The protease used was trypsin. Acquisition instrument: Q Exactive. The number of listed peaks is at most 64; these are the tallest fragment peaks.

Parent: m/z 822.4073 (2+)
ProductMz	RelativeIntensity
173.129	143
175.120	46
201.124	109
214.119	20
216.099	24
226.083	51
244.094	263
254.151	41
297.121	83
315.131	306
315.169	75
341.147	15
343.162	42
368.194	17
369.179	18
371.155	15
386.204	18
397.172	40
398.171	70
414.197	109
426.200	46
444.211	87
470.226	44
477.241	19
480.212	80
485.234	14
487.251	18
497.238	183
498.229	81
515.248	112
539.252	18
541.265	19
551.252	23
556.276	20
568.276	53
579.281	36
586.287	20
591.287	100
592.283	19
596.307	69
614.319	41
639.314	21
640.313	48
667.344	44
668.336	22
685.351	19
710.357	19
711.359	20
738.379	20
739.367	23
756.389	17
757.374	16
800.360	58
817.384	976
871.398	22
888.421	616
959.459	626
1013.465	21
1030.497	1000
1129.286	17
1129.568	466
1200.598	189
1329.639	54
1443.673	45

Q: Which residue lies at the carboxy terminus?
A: Arginine [R].

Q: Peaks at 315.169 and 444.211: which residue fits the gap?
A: The interval measures 129.042 and matches glutamate (E), residue mass 129.043.

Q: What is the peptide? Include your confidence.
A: TVNEAVAAAPENSNTR
Estimated probability: 99%

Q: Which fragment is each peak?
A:
* 173.129 = a2
* 175.120 = y1
* 201.124 = b2
* 214.119 = int VN
* 216.099 = int NT
* 226.083 = int NE-H2O
* 244.094 = int NE
* 297.121 = int NEA-H2O
* 315.131 = int NEA
* 315.169 = b3
* 341.147 = int PEN
* 343.162 = int VNE
* 369.179 = int AAPE
* 414.197 = int VNEA
* 426.200 = b4-H2O
* 444.211 = b4
* 477.241 = y4
* 487.251 = a5
* 497.238 = b5-H2O
* 498.229 = b5-NH3
* 515.248 = b5
* 556.276 = y11-H2O²⁺
* 591.287 = y5
* 592.283 = y12-NH3²⁺
* 596.307 = b6-H2O
* 614.319 = b6
* 667.344 = b7-H2O
* 668.336 = b7-NH3
* 685.351 = b7
* 738.379 = b8-H2O
* 739.367 = b8-NH3
* 756.389 = b8
* 800.360 = y7-NH3
* 817.384 = y7
* 871.398 = y8-NH3
* 888.421 = y8
* 959.459 = y9
* 1013.465 = y10-NH3
* 1030.497 = y10
* 1129.568 = y11
* 1200.598 = y12
* 1329.639 = y13
* 1443.673 = y14